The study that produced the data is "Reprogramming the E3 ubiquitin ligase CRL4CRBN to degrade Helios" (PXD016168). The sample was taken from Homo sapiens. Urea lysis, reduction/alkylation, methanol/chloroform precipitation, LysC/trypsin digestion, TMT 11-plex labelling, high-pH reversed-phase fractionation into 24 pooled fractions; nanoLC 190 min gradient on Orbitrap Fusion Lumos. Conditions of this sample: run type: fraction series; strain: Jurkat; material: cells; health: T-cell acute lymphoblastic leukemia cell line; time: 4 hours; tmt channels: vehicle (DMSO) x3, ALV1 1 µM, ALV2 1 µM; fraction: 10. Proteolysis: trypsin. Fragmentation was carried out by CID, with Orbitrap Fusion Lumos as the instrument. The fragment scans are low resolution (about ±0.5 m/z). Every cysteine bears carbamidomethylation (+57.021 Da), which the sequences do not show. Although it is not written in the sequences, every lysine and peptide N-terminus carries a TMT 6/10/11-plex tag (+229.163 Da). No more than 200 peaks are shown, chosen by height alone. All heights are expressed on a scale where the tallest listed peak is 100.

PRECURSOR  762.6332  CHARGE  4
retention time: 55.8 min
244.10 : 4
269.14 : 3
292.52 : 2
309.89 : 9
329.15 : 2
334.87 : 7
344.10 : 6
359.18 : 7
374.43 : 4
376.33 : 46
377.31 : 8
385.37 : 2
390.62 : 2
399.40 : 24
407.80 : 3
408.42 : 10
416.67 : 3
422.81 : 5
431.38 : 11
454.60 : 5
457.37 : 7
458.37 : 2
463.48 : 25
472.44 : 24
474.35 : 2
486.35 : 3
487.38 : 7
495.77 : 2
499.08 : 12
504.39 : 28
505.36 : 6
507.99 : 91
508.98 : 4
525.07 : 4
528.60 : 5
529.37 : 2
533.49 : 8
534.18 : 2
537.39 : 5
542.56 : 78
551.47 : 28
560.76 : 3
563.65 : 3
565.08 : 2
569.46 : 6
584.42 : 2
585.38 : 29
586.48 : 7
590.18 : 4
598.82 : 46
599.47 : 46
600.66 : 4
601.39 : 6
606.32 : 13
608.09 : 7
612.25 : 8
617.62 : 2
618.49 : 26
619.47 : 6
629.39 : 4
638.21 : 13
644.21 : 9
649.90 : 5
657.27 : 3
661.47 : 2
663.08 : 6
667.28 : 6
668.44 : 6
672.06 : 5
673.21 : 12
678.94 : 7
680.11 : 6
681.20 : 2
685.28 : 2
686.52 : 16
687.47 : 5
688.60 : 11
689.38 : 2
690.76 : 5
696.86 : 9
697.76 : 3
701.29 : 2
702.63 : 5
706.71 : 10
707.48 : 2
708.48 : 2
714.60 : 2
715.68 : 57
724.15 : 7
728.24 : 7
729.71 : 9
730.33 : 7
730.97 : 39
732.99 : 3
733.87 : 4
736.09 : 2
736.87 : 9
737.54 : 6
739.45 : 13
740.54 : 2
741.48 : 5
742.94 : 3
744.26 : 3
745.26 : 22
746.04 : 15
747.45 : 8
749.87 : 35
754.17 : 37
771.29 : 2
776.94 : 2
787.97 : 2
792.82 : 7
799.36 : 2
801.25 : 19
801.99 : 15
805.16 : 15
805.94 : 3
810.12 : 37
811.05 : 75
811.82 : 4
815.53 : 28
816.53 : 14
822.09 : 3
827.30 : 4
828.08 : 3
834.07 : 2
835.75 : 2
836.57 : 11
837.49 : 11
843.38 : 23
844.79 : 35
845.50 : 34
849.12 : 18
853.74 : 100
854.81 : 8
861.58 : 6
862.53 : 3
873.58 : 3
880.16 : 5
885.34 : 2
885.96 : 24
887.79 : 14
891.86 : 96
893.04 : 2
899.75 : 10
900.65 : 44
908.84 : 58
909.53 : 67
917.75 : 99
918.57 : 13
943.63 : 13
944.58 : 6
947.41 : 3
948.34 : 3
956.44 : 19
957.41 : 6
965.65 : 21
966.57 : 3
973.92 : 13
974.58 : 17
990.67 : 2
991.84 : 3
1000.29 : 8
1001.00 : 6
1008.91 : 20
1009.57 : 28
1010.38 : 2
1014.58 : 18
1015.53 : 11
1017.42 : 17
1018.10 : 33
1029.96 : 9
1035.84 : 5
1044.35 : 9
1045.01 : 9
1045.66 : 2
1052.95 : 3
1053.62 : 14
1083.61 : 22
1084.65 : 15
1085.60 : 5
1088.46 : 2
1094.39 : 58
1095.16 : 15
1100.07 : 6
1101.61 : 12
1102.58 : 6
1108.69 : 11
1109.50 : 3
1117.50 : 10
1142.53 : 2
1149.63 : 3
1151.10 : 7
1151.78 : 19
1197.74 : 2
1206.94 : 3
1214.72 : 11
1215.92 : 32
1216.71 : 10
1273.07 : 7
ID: NLQTEQASLQSENTHFENENQK
Posterior probability: 99%
Close rivals: none found
Error: +1.3 ppm
Intensity explained: 31%
Source protein: Melanoma inhibitory activity protein 2 (MIA2, Q96PC5)
Stretches of unproven order: N1-L2, E12-N13, H15-E17
What each peak is:
y3²⁺	309.89
y1	376.33
y1+i	377.31
y5²⁺	431.38
b2	457.37
b2+i	458.37
y2	504.39
y2+i	505.36
b3	585.38
b3+i	586.48
y3	618.49
y3+i	619.47
b4	686.52
b4+i	687.47
y9²⁺	688.60
b11²⁺	715.68
y4	747.45
y11²⁺	810.12
b5	815.53
b5+i	816.53
y12²⁺	853.74
y5	861.58
y5+i	862.53
b14²⁺	887.79
y13²⁺	917.75
b6	943.63
b6+i	944.58
y14²⁺	973.92
b7	1014.58
b7+i	1015.53
y15²⁺	1017.42
b8-H2O	1083.61
b8-H2O+i	1084.65
b17²⁺	1094.39
b8	1101.61
b8+i	1102.58
b9	1214.72
b19²⁺	1215.92